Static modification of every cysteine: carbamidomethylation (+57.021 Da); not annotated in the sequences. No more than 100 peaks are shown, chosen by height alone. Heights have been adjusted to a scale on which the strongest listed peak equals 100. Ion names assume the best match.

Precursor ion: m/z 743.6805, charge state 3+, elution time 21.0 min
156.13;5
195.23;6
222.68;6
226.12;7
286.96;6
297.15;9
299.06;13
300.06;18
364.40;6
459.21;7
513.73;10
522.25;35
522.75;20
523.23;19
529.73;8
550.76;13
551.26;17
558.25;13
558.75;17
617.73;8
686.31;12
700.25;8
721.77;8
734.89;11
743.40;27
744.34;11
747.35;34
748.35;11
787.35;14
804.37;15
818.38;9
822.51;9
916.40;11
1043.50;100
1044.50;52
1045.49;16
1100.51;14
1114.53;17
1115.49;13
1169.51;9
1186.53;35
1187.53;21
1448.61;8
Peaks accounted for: no ion series assigned
Candidate peptides: no peptide assigned
Measured neutral mass: 2228.020 Da

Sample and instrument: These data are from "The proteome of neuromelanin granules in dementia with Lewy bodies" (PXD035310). The sample analysed here came from Homo sapiens. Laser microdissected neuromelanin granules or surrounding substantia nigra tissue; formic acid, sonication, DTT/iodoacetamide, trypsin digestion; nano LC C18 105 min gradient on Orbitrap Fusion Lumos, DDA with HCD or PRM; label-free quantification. Protein digestion was performed with trypsin. Setup: Orbitrap Fusion Lumos, HCD.